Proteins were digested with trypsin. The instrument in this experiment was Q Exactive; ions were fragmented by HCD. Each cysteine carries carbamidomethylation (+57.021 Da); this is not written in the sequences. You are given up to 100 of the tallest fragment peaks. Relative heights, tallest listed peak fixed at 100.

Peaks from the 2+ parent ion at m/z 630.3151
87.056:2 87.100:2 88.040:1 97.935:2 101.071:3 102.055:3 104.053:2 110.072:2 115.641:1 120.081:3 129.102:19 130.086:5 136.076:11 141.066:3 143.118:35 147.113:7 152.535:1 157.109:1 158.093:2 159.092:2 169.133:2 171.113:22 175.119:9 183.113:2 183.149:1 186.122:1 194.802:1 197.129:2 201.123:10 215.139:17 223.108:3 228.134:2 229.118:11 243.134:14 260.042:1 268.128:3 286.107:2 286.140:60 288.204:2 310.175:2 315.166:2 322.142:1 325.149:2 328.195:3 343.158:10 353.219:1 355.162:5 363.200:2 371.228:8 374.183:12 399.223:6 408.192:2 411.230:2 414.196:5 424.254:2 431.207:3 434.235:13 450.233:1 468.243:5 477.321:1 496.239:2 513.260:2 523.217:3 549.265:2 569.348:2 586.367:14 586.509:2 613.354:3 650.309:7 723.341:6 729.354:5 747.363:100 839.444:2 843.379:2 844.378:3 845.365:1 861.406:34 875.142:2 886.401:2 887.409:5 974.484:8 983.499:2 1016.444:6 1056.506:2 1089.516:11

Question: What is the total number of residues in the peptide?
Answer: A total of 12 residues.

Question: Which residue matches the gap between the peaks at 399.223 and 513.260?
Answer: The gap comes to 114.037. The residue that fits is asparagine (N), residue mass 114.043.

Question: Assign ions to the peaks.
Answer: 87.056 (immonium N), 88.040 (immonium D), 143.118 (a2), 157.109 (y1-H2O), 158.093 (y1-NH3), 171.113 (b2), 175.119 (y1), 201.123 (DL-CO internal), 228.134 (LN internal), 229.118 (DL internal), 268.128 (b3-H2O), 286.140 (b3), 363.200 (y3), 371.228 (a4), 374.183 (y7++), 399.223 (b4), 431.207 (y8++), 434.235 (y4), 496.239 (b5-NH3), 513.260 (b5), 549.265 (y5), 650.309 (y6), 729.354 (y7-H2O), 747.363 (y7), 844.378 (y8-NH3), 861.406 (y8), 974.484 (y9), 1089.516 (y10)

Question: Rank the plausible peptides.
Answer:
#1 AVDLNPTDATSR: 99%

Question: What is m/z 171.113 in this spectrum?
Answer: That's b2 at m/z 171.113, in other words the first 2 residues (AV), charge 1+.

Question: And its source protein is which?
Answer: Regulator of microtubule dynamics protein 1 (NEMVEDRAFT_v1g129440, A7SS47), residues 110 to 121.

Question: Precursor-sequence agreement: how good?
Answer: Expected m/z 630.3149; deviation +0.2 ppm.